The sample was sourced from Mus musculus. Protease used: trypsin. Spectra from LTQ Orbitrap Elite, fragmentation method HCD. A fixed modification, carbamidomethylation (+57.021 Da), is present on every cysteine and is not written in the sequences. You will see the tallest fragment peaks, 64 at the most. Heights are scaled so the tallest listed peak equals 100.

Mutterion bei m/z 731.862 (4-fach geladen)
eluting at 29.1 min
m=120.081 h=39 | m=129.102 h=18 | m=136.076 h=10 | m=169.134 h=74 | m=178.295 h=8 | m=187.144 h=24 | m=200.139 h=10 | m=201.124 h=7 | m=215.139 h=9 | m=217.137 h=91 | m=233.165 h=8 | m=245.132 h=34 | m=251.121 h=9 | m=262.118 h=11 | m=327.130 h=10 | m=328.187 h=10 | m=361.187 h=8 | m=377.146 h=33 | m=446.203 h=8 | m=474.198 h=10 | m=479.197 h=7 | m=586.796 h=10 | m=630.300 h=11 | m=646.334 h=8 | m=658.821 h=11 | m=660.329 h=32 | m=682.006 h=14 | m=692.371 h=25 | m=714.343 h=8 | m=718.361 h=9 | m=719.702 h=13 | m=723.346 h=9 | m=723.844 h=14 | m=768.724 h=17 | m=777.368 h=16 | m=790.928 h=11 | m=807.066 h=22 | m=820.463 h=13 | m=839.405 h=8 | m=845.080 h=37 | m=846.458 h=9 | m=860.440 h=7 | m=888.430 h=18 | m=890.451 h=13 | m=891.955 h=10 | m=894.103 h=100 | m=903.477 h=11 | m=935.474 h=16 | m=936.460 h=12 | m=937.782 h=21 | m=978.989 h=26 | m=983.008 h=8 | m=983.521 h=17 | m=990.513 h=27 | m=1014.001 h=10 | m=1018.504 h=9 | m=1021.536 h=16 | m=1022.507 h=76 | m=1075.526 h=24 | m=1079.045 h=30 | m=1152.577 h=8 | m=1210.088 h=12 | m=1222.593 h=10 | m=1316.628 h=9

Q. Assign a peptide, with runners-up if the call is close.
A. {"LMFNDFLSSSSDKQNNLYKGLEAFR": "99%"}

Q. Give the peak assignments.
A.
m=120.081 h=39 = Imm-F | m=129.102 h=18 = ? | m=136.076 h=10 = Imm-Y | m=169.134 h=74 = ? | m=178.295 h=8 = ? | m=187.144 h=24 = ? | m=200.139 h=10 = ? | m=201.124 h=7 = int LS | m=215.139 h=9 = ? | m=217.137 h=91 = a2 | m=233.165 h=8 = ? | m=245.132 h=34 = b2 | m=251.121 h=9 = ? | m=262.118 h=11 = int FN | m=327.130 h=10 = ? | m=328.187 h=10 = ? | m=361.187 h=8 = ? | m=377.146 h=33 = int FND | m=446.203 h=8 = ? | m=474.198 h=10 = ? | m=479.197 h=7 = ? | m=586.796 h=10 = ? | m=630.300 h=11 = ? | m=646.334 h=8 = ? | m=658.821 h=11 = ? | m=660.329 h=32 = ? | m=682.006 h=14 = y18^3 | m=692.371 h=25 = y6 | m=714.343 h=8 = ? | m=718.361 h=9 = y12-NH3^2 | m=719.702 h=13 = y19^3 | m=723.346 h=9 = ? | m=723.844 h=14 = ? | m=768.724 h=17 = y20^3 | m=777.368 h=16 = ? | m=790.928 h=11 = y13^2 | m=807.066 h=22 = y21^3 | m=820.463 h=13 = y7 | m=839.405 h=8 = ? | m=845.080 h=37 = y22^3 | m=846.458 h=9 = ? | m=860.440 h=7 = ? | m=888.430 h=18 = ? | m=890.451 h=13 = ? | m=891.955 h=10 = y15^2 | m=894.103 h=100 = y23^3 | m=903.477 h=11 = ? | m=935.474 h=16 = y16^2 | m=936.460 h=12 = ? | m=937.782 h=21 = y24^3 | m=978.989 h=26 = y17^2 | m=983.008 h=8 = ? | m=983.521 h=17 = y8 | m=990.513 h=27 = ? | m=1014.001 h=10 = y18-NH3^2 | m=1018.504 h=9 = ? | m=1021.536 h=16 = ? | m=1022.507 h=76 = y18^2 | m=1075.526 h=24 = ? | m=1079.045 h=30 = y19^2 | m=1152.577 h=8 = y20^2 | m=1210.088 h=12 = y21^2 | m=1222.593 h=10 = ? | m=1316.628 h=9 = ?

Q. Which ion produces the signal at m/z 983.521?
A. The m/z 983.521 peak is y8, meaning the last 8 residues (YKGLEAFR), charge 1+.